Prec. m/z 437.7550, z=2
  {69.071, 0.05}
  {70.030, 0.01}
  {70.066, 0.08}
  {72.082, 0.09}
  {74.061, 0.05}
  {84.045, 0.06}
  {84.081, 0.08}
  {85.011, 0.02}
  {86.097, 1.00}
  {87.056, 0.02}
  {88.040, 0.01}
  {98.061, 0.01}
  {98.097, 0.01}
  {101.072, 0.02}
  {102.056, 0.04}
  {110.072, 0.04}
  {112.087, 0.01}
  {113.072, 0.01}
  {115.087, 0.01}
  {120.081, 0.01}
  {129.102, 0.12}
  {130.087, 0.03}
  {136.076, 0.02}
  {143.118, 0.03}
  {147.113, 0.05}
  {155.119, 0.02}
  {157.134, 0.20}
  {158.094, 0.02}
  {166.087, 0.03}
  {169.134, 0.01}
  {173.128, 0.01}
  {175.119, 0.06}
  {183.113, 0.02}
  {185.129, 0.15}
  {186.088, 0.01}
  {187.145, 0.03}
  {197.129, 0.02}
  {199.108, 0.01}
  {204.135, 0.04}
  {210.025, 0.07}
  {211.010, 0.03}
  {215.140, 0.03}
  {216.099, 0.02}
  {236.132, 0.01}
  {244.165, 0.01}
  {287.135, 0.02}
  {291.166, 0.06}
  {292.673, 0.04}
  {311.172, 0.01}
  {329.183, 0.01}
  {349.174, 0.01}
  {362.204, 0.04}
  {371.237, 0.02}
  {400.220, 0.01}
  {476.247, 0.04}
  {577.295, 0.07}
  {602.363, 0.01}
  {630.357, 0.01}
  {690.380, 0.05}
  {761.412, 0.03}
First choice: IALTNASGK (confidence 99%)
Mods: none; Chemical formula: C37H67N11O13; Calculated monoisotopic mass: 873.4920 Da; Bonds covered: 8 of 8; Measured neutral mass: 873.495 Da; Residues whose order the peaks leave open: none
Fragment assignments:
  {69.071, 0.05} <?>
  {70.030, 0.01} <?>
  {70.066, 0.08} <?>
  {72.082, 0.09} <?>
  {74.061, 0.05} <imm T>
  {84.045, 0.06} <?>
  {84.081, 0.08} <imm K-NH3>
  {85.011, 0.02} <?>
  {86.097, 1.00} <imm L/I>
  {87.056, 0.02} <imm N>
  {88.040, 0.01} <?>
  {98.061, 0.01} <?>
  {98.097, 0.01} <?>
  {101.072, 0.02} <?>
  {102.056, 0.04} <?>
  {110.072, 0.04} <?>
  {112.087, 0.01} <?>
  {113.072, 0.01} <?>
  {115.087, 0.01} <?>
  {120.081, 0.01} <?>
  {129.102, 0.12} <y1-H2O+>
  {130.087, 0.03} <y1-NH3+>
  {136.076, 0.02} <?>
  {143.118, 0.03} <?>
  {147.113, 0.05} <y1+>
  {155.119, 0.02} <?>
  {157.134, 0.20} <a2+>
  {158.094, 0.02} <NA-CO internal>
  {166.087, 0.03} <?>
  {169.134, 0.01} <?>
  {173.128, 0.01} <?>
  {175.119, 0.06} <?>
  {183.113, 0.02} <?>
  {185.129, 0.15} <b2+>
  {186.088, 0.01} <NA internal>
  {187.145, 0.03} <LT-CO internal>
  {197.129, 0.02} <LT-H2O internal>
  {199.108, 0.01} <?>
  {204.135, 0.04} <y2+>
  {210.025, 0.07} <?>
  {211.010, 0.03} <?>
  {215.140, 0.03} <LT internal>
  {216.099, 0.02} <TN internal>
  {236.132, 0.01} <?>
  {244.165, 0.01} <?>
  {287.135, 0.02} <TNA internal>
  {291.166, 0.06} <y3+>
  {292.673, 0.04} <?>
  {311.172, 0.01} <LTN-H2O internal>
  {329.183, 0.01} <LTN internal>
  {349.174, 0.01} <?>
  {362.204, 0.04} <y4+>
  {371.237, 0.02} <?>
  {400.220, 0.01} <ALTN internal>
  {476.247, 0.04} <y5+>
  {577.295, 0.07} <y6+>
  {602.363, 0.01} <?>
  {630.357, 0.01} <?>
  {690.380, 0.05} <y7+>
  {761.412, 0.03} <y8+>

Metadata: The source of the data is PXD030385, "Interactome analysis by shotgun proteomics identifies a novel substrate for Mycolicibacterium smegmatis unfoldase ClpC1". Sample origin: Mycolicibacterium smegmatis MC2 155. The sample: strain: MC2155; treatment: anti-FLAG co-immunoprecipitation. Digestion of the proteins employed trypsin. Data acquired on Q Exactive.